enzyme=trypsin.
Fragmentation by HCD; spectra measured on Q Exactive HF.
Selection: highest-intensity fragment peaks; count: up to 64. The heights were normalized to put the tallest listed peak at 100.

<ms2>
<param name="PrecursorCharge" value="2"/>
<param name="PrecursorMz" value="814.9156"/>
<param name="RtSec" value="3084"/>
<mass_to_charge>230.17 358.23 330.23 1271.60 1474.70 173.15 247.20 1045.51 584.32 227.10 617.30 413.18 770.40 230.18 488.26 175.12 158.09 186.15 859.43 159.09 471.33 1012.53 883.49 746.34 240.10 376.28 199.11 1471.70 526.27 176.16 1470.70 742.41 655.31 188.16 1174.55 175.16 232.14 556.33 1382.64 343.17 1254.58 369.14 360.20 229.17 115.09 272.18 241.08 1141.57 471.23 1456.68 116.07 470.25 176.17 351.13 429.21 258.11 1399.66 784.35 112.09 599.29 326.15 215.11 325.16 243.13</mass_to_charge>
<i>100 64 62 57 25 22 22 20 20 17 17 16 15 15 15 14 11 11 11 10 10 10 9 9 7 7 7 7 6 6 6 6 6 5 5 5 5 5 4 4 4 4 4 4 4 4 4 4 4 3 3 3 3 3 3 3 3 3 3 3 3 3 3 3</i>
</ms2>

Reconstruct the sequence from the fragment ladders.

The precursor sits at m/z 814.9156 with charge 2+, so the neutral mass is 1627.817 Da.

The y series is read from the C-terminus and starts from water plus a proton (19.018):
y1 175.12: +156.10 = R
y2 232.14: +57.02 = G
y3 360.20: +128.06 = Q
y4 488.26: +128.06 = Q
y5 617.30: +129.04 = E
y6 746.34: +129.04 = E
y7 859.43: +113.09 = L/I
y8 1045.51: +186.08 = W
y9 1174.55: +129.04 = E
y10 1271.60: +97.05 = P
Step from the final y ion to the whole peptide (MH+): 357.22 = Q with the terminal +229.16

Reading the b ions from the N-terminus, with a proton (1.007) as the start:
b1 358.23: +357.22 = Q with the terminal +229.16
b3 584.32: +226.09 = perhaps E + P (order unknown)
b4 770.40: +186.08 = W
b5 883.49: +113.09 = L/I
b6 1012.53: +129.04 = E
b7 1141.57: +129.04 = E

So the match is [TMT6plex]-QPEWLEEQQGR, and its mass works out to 1627.816 Da. Note that the steps do not separate L from I.

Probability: 0.99
Identified fragments:
* 230.17 = cleaved tag
* 358.23 = b1
* 330.23 = a1
* 1271.60 = y10
* 1045.51 = y8
* 584.32 = b3
* 227.10 = int(PE)
* 617.30 = y5
* 413.18 = int(PEW)
* 770.40 = b4
* 488.26 = y4
* 175.12 = y1
* 158.09 = y1-NH3
* 859.43 = y7
* 159.09 = immonium W
* 1012.53 = b6
* 883.49 = b5
* 746.34 = y6
* 240.10 = int(EQ-H2O)
* 199.11 = int(PE-CO)
* 526.27 = int(PEWL)
* 742.41 = a4
* 655.31 = int(PEWLE)
* 1174.55 = y9
* 232.14 = y2
* 556.33 = a3
* 343.17 = y3-NH3
* 1254.58 = y10-NH3
* 360.20 = y3
* 1141.57 = b7
* 471.23 = y4-NH3
* 470.25 = y4-H2O
* 429.21 = int(EWL)
* 258.11 = int(EQ)
* 784.35 = int(PEWLEE)
* 112.09 = immonium R-NH3
* 599.29 = y5-H2O
* 215.11 = y2-NH3
* 243.13 = int(LE)